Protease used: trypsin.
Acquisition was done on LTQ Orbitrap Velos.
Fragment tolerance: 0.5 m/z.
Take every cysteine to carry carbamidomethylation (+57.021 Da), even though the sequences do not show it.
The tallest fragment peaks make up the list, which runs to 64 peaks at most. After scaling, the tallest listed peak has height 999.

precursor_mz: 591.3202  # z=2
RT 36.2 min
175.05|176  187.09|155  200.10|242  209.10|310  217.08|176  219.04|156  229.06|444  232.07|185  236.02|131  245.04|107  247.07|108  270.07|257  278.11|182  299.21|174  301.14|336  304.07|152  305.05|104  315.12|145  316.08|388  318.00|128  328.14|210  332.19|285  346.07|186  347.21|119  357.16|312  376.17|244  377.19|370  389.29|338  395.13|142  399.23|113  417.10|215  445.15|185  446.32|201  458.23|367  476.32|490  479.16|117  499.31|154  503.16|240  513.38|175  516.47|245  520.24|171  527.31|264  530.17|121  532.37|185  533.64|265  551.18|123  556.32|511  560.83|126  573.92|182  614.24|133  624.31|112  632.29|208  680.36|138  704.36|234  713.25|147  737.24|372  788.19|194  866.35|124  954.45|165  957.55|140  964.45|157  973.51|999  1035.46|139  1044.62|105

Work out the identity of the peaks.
{"332.19": "y3", "445.15": "y4", "973.51": "y9", "1044.62": "y10", "209.10": "b2", "737.24": "b7", "964.45": "b9", "1035.46": "b10", "200.10": "y2-18", "499.31": "y5-17", "278.11": "b3-18", "315.12": "y3-17 or y6^2"}

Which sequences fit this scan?
HASEQLAINAK (confidence 99%)

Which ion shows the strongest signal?
The ion y9 accounts for m/z 973.51: the last 9 residues (SEQLAINAK), charge 1+.

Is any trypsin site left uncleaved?
Count: 0.